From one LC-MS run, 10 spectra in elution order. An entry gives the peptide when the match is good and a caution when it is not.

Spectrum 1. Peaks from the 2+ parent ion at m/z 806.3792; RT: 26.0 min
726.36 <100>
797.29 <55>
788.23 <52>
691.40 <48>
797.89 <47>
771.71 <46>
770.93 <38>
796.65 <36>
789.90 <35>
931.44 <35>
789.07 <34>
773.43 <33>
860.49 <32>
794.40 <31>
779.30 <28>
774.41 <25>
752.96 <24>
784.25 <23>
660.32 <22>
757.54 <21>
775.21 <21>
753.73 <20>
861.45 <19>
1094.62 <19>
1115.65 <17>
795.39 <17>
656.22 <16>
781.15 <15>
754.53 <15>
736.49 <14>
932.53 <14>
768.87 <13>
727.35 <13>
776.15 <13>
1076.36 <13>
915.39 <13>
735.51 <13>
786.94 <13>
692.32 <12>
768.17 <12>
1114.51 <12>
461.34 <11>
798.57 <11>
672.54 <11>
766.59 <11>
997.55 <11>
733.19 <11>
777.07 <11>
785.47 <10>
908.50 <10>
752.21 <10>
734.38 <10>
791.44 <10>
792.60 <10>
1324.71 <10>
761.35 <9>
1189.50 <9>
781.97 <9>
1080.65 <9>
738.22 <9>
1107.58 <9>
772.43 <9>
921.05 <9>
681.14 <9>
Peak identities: {"y4": 461.34, "y6": 660.32, "b6": 681.14, "y13++": 691.40, "b7": 752.21, "y7": 773.43, "precursor-H2O++": 797.29, "y8": 860.49, "y8 isotope": 861.45, "y9": 931.44, "y9 isotope": 932.53, "y10": 1094.62, "y12": 1324.71}
Peptide: TEGN[Deamidated]DYASIQASVQK - 0.95
Modifications: deamidation on N4
Precursor error: +0.9 ppm
Matched intensity: 24%

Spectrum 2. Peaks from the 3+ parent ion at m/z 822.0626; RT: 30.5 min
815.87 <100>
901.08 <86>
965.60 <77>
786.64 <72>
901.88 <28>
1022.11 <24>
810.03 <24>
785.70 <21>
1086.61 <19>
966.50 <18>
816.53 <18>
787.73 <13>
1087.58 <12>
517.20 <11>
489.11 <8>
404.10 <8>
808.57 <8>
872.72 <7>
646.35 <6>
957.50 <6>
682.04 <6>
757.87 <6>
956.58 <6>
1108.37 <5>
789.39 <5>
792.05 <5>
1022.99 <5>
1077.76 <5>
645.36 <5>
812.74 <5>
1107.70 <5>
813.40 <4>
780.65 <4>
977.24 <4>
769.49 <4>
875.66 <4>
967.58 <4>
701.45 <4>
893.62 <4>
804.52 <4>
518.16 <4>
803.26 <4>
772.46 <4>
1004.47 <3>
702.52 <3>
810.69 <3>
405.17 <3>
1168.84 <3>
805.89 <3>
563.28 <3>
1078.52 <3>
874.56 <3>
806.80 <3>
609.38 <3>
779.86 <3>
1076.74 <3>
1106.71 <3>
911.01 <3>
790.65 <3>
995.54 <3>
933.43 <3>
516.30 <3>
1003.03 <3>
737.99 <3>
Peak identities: {"b3-NH3": 404.10, "y4": 489.11, "b4-NH3": 517.20, "b4-NH3 isotope": 518.16, "y11++": 701.45, "y12++": 757.87, "y13++": 808.57, "y15++": 901.08, "y16++": 965.60, "y17++": 1022.11, "y18++": 1086.61}
Peptide: QYEIEGQTLYLYESEKQEGR with an M+1 precursor - 0.99
Modifications: none
Matched intensity: 35%
Source protein: Lipoprotein (B2M23_13745, A0AAC9QVJ7)

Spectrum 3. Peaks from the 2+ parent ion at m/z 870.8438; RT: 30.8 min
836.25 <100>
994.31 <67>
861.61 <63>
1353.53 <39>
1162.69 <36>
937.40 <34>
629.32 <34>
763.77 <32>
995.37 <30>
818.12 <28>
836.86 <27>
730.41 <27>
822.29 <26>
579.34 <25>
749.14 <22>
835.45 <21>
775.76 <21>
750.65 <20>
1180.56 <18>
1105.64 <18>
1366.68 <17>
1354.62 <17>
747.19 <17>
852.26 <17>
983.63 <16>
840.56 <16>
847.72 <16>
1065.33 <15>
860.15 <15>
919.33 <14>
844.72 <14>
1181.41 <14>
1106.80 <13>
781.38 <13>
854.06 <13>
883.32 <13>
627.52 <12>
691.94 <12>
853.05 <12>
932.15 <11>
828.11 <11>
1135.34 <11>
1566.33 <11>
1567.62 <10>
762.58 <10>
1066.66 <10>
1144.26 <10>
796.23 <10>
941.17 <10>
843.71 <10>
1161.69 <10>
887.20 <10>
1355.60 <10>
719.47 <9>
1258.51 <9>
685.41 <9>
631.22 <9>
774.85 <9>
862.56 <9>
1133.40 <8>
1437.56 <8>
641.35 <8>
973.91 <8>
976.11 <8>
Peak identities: {"y4": 579.34, "b7": 747.19, "y13++": 763.77, "y6": 822.29, "precursor-H2O++": 861.61, "b9": 919.33, "y7": 937.40, "y8": 994.31, "y8 isotope": 995.37, "y9": 1065.33, "b11": 1162.69, "y10": 1180.56, "y10 isotope": 1181.41, "y12": 1366.68}
Peptide: VDC[Carbamidomethyl]GEDAGN[Deamidated]GWC[Carbamidomethyl]LMR - 0.99
Modifications: carbamidomethylation on C3, deamidation on N9 and carbamidomethylation on C12
Precursor error: +1.6 ppm
Matched intensity: 34%

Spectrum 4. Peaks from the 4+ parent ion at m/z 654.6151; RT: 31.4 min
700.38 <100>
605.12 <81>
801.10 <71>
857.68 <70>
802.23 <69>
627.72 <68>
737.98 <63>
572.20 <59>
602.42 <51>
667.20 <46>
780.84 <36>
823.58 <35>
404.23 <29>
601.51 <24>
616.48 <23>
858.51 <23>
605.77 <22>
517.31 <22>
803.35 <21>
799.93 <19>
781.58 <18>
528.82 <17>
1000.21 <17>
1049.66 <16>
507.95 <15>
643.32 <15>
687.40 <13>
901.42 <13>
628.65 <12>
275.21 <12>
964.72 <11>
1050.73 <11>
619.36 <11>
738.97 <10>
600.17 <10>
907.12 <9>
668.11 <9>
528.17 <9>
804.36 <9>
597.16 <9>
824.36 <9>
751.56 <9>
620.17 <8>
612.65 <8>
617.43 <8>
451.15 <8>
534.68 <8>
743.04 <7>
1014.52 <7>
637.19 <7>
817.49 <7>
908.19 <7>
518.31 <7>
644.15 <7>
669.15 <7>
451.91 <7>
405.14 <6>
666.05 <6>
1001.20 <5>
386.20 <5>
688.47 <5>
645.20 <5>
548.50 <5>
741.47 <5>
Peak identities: {"y3": 275.21, "y4-H2O": 386.20, "y4": 404.23, "y4 isotope": 405.14, "b10++ or y10++": 507.95, "y5": 517.31, "y5 isotope": 518.31, "b17+++ or b11++": 572.20, "b18+++": 605.12, "y6": 616.48, "y6 isotope": 617.43, "b20+++": 667.20, "y7": 687.40, "y7 isotope": 688.47, "b22+++": 737.98, "b15++": 751.56, "b23+++": 780.84, "b24+++": 799.93, "y16++ or b16++": 801.10, "b25+++": 823.58, "b17++": 857.68, "y9": 901.42, "b18++": 907.12, "b19++": 964.72, "b20++": 1000.21, "b21++": 1049.66}
Peptide: IVGIHGSPRPQGNSTVLVDAVLEGAK with an M+1 precursor - 0.99
Modifications: none
Matched intensity: 52%

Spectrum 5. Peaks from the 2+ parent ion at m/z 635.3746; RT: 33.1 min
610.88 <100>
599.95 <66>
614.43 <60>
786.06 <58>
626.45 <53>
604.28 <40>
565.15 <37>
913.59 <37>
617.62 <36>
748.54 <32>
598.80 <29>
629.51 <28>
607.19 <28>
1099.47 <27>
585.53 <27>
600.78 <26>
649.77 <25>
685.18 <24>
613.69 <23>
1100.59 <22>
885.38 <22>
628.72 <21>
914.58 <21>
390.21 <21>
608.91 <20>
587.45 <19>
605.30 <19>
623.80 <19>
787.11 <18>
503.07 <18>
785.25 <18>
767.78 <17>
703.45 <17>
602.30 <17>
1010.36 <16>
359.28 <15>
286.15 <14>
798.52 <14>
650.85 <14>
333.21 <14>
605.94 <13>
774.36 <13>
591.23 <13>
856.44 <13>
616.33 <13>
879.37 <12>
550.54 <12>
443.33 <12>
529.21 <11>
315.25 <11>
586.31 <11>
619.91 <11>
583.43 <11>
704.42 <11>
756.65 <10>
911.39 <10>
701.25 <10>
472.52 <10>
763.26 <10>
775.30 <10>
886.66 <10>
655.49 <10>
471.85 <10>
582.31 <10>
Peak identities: {"b3": 286.15, "y3": 359.28, "b6": 529.21, "y11++": 550.54, "y5": 585.53, "y12++": 599.95, "precursor-H2O++": 626.45, "b8": 685.18, "b9": 798.52, "y8": 856.44, "b10": 911.39, "y9": 913.59, "y9 isotope": 914.58, "b11": 1010.36, "y11": 1099.47, "y11 isotope": 1100.59}
Peptide: AVDAGN[Deamidated]GVLLVIK - 0.99
Modifications: deamidation on N6
Precursor error: +0.5 ppm
Matched intensity: 27%

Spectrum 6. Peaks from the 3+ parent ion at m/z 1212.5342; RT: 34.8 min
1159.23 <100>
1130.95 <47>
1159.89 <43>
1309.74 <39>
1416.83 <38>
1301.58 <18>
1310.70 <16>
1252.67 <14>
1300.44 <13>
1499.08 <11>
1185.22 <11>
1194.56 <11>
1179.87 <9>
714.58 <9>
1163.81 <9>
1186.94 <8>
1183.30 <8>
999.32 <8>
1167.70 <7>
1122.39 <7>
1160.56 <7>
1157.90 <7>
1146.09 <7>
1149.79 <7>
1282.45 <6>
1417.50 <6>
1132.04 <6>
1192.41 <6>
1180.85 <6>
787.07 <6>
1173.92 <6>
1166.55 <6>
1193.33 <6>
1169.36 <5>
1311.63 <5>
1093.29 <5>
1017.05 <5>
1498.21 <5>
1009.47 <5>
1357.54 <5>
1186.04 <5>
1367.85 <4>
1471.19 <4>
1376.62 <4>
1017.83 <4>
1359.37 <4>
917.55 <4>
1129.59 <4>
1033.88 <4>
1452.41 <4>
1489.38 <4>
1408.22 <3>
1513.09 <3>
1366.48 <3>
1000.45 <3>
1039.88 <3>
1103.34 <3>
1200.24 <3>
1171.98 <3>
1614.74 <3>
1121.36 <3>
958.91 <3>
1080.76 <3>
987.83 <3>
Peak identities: {"y6": 714.58, "y20++": 1130.95, "y21++": 1159.23, "y11": 1159.89, "y24++": 1309.74, "y25++": 1366.48, "y26++": 1416.83}
Peptide: VDFDYYTIDSVGPFTC[Carbamidomethyl]TNC[Carbamidomethyl]GYSSEAAPHYAVK with an M+1 precursor - 0.85
Modifications: carbamidomethylation on C16 and carbamidomethylation on C19
Matched intensity: 45%
Source protein: Lipid II isoglutaminyl synthase (glutamine-hydrolyzing) subunit MurT (murT, A0AAC9W4L2)

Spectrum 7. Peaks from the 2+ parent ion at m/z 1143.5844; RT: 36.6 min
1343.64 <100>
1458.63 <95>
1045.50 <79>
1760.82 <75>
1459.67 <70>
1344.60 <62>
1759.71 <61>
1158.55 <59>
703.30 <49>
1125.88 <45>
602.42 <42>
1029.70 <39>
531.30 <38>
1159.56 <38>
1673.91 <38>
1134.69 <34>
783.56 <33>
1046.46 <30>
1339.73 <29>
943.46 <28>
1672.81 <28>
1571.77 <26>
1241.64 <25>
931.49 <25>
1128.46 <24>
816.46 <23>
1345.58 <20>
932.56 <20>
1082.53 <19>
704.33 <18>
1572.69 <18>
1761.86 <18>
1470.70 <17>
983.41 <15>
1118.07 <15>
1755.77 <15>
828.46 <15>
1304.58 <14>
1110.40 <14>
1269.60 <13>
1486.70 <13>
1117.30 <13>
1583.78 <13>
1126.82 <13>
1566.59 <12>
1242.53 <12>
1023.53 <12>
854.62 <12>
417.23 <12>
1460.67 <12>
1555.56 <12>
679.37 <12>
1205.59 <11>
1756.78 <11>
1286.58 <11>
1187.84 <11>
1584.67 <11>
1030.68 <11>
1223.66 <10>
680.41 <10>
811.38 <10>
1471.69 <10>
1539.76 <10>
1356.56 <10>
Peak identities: {"y3": 417.23, "y4": 531.30, "y5": 602.42, "y6": 703.30, "y6 isotope": 704.33, "b8-NH3": 811.38, "y7": 816.46, "b8": 828.46, "y8": 931.49, "b9": 943.46, "b10-NH3": 983.41, "y19++": 1029.70, "y9": 1045.50, "y9 isotope": 1046.46, "b11": 1128.46, "precursor-H2O++": 1134.69, "y10": 1158.55, "y10 isotope": 1159.56, "b12-H2O": 1223.66, "b12": 1241.64, "b12 isotope": 1242.53, "y11-NH3": 1269.60, "y11": 1286.58, "y12": 1343.64, "y12 isotope": 1344.60, "y13": 1458.63, "y13 isotope": 1459.67, "b14": 1470.70, "b14 isotope": 1471.69, "y14": 1571.77, "y14 isotope": 1572.69, "b15": 1583.78, "b15 isotope": 1584.67, "y15": 1672.81, "b17": 1755.77, "b17 isotope": 1756.78, "y16": 1759.71, "y16 isotope": 1760.82}
Peptide: IN[Deamidated]GQISTLDGQINDLTANLER - 0.80; INGQ[Deamidated]ISTLDGQINDLTANLER - 0.05
The site of the modification is ambiguous.

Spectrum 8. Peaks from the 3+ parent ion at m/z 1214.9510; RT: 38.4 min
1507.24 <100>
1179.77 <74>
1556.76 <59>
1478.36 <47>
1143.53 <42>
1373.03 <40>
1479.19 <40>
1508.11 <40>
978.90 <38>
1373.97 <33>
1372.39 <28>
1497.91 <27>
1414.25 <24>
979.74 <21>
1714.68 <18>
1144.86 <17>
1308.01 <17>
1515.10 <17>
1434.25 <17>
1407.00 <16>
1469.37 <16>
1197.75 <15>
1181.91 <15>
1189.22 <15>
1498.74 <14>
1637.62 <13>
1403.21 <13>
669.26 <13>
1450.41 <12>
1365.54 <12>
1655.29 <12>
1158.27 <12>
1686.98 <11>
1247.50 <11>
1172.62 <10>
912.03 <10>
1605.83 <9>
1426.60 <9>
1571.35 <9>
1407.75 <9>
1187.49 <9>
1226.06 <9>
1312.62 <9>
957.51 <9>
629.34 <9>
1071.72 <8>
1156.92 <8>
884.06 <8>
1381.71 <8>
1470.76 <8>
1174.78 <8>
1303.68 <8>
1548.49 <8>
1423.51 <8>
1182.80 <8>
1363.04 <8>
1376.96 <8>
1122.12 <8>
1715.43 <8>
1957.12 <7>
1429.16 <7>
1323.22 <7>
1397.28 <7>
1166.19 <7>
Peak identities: {"b6": 629.34, "y23++": 1308.01, "b24++": 1312.62, "y24++": 1373.03, "b25++": 1376.96, "y26-H2O++": 1469.37, "y26++": 1478.36, "b27++ or y27-H2O++": 1497.91, "y27++": 1507.24, "y28++": 1556.76, "y29++": 1605.83, "y14": 1637.62, "b30++": 1655.29}
Peptide: TISEVVGPLMLVDHVEGVKYDELVEIEQADGEK with an M+2 precursor - 0.85; TISEVVGPLMLVDHVEGVKYDELVEIEQ[Deamidated]ADGEK with an M+1 precursor - 0.05
Deamidation and a 13C precursor both add about 1 Da.
Modifications: none
Matched intensity: 32%

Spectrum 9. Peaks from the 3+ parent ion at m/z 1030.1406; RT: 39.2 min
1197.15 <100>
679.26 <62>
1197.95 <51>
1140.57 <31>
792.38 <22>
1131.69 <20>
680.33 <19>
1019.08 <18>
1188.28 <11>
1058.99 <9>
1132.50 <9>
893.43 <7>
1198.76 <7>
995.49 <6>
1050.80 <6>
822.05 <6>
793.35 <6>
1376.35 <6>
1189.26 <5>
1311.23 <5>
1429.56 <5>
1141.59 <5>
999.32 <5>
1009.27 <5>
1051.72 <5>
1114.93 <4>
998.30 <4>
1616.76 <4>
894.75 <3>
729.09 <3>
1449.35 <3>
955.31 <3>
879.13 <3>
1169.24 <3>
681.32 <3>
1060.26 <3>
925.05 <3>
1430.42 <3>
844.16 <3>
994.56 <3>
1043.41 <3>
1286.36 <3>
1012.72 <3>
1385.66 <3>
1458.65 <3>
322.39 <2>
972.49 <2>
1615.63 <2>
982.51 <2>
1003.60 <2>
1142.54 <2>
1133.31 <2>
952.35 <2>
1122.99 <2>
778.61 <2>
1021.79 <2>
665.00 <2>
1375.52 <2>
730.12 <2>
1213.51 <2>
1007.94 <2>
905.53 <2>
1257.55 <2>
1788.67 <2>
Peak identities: {"b18++": 844.16, "b19++": 893.43, "b10-NH3": 955.31, "b10": 972.49, "b11": 1043.41, "b22++ or y19++": 1058.99, "y20++": 1114.93, "b23-H2O++": 1131.69, "b23++": 1140.57, "b24-H2O++": 1188.28, "b24++": 1197.15, "b15": 1429.56, "b15 isotope": 1430.42, "b17": 1615.63}
Peptide: GDSASNDDPIADGTLSVAVDDTYLPM[Oxidation]EFR with an M+1 precursor - 0.55

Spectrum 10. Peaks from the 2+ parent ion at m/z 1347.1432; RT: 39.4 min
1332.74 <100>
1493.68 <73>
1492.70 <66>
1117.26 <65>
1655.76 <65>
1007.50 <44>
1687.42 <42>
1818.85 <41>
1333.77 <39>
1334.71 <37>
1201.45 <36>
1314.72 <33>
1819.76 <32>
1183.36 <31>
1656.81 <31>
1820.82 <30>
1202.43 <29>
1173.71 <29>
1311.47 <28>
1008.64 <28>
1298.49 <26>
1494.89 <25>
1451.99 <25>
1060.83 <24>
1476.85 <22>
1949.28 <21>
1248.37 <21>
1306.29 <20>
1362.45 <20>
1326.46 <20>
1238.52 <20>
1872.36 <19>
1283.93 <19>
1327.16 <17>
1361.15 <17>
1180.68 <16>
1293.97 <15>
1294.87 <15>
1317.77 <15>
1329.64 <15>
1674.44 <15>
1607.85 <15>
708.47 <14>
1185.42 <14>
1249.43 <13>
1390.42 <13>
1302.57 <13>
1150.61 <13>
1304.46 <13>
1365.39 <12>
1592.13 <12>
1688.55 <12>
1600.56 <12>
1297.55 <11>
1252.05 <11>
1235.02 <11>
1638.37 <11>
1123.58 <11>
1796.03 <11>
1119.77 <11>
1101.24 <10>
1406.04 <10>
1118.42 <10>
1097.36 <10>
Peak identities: {"y6": 708.47, "y9": 1007.50, "y9 isotope": 1008.64, "y19++": 1117.26, "y20++": 1173.71, "b10-H2O": 1183.36, "b10": 1201.45, "b10 isotope": 1202.43, "y12": 1332.74, "y12 isotope": 1333.77, "y13": 1492.70, "y13 isotope": 1493.68, "y14": 1655.76, "y14 isotope": 1656.81, "y15": 1818.85, "y15 isotope": 1819.76}
Peptide: MSELIN[Deamidated]GEYYC[Carbamidomethyl]PEVGELVLYSVK - 0.85
Modifications: deamidation on N6 and carbamidomethylation on C11
Precursor error: +2.5 ppm
Matched intensity: 46%

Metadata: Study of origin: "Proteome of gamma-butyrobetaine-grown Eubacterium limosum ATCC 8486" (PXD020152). Biological source: Eubacterium limosum. Cells lysed (RIPA, urea/thiourea), TCA precipitated, reduced, alkylated, trypsin digested; online 2D LC (high-pH C18 in 8 fractions, then low-pH C18) on Orbitrap Fusion, data-dependent MS/MS. Experimental condition: strain: ATCC 8486; genome: CP019962.1; material: cells; treatment: gamma-butyrobetaine as growth substrate; dose: 50 mM; medium: defined anaerobic low salt medium. Protease: trypsin. Acquired on Orbitrap Fusion. Low-resolution MS/MS; allow 0.5 m/z on fragment masses.